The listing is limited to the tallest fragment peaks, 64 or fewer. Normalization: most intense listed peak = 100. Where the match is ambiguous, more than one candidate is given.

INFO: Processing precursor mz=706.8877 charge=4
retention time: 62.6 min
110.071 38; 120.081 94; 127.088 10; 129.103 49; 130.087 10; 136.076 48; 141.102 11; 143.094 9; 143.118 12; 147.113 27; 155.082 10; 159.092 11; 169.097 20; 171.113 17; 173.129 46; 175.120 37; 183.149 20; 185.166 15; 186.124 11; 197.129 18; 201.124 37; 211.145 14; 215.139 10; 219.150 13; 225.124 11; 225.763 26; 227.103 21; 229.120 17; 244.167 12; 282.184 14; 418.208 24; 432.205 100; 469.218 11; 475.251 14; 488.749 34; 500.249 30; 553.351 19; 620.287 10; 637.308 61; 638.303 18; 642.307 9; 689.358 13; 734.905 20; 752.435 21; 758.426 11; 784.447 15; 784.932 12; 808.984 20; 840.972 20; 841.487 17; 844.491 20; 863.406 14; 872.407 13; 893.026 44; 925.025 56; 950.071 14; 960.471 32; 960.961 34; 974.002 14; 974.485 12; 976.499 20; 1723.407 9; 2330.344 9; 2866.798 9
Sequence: RVEDHPELPALVEVVM[+15.9949]DLGRPPLAR
Posterior probability: 90%
Modifications: oxidation on M16
Elemental formula: C124H206N36O37S
Monoisotopic mass: 2823.5065 Da
Precursor error: +5.4 ppm
Backbone bonds with an ion: 9 of 24
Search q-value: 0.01
Measured neutral mass: 2823.522 Da
Stretches of unproven order: R1-D4, P6-E7, P9-A10, E13-R20, P21-A24
Marked peaks: 110.071 imm. H, 120.081 b(2)-NH3²⁺, 175.120 y(1), 282.184 internal LPA, 432.205 b(7)²⁺, 488.749 b(8)²⁺, 500.249 b(4), 553.351 y(5), 620.287 b(5)-NH3, 637.308 b(5), 734.905 y(13)²⁺, 752.435 y(14)-CH4SO²⁺, 784.447 y(14)²⁺, 808.984 y(15)-CH4SO²⁺, 840.972 y(15)²⁺, 863.406 b(7), 893.026 y(17)-CH4SO²⁺, 925.025 y(17)²⁺, 976.499 b(8)

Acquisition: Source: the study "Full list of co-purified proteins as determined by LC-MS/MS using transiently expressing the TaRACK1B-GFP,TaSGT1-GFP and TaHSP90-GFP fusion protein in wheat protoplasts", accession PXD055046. organism=Triticum aestivum. Sample details: material: protoplasts; genotype: transient expression of TaSGT1-GFP; treatment: bait TaSGT1-GFP; time: 16 h after transfection; extract: immunoprecipitation eluate. The enzyme used for digestion was trypsin. Fragmentation was carried out by HCD.